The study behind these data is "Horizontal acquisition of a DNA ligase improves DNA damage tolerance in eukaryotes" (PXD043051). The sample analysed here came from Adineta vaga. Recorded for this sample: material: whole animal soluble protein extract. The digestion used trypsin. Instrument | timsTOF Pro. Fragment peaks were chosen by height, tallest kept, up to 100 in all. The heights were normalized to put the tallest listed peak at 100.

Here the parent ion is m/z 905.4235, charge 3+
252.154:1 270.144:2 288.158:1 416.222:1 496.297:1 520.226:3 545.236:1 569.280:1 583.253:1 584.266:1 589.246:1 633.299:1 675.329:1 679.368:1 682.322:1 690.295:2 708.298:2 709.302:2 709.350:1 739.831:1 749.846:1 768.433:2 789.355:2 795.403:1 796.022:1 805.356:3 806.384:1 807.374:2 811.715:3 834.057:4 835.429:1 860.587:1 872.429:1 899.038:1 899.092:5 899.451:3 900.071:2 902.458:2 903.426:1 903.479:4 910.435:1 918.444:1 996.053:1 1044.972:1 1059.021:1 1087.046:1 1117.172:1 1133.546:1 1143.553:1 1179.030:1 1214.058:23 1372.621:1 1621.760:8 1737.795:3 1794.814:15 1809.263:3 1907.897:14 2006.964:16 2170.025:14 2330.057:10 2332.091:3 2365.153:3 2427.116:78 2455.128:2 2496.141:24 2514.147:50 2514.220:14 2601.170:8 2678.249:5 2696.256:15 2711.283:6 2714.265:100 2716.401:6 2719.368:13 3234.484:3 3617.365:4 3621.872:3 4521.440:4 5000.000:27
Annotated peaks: [(2714.265, "precursor+"), (2427.116, "y20+"), (2514.147, "y21+"), (2496.141, "y21-H2O+"), (1214.058, "y20++"), (2006.964, "y17+"), (1794.814, "y15+"), (2170.025, "y18+"), (1907.897, "y16+"), (2330.057, "y19+"), (2601.170, "y22+"), (1737.795, "y14+"), (520.226, "int. PC(cam)YV"), (270.144, "b3-H2O+"), (789.355, "b7-H2O+"), (807.374, "b7+"), (690.295, "b6-H2O+"), (708.298, "b6+"), (545.236, "b5+"), (583.253, "y4+"), (682.322, "y5+"), (795.403, "y6+"), (288.158, "b3+"), (910.435, "y7+"), (1372.621, "y11+")]
Rank 1: ISSPC(cam)YVLGDIHGNYQDLVC(cam)FEK [99%]
Explained intensity: 68%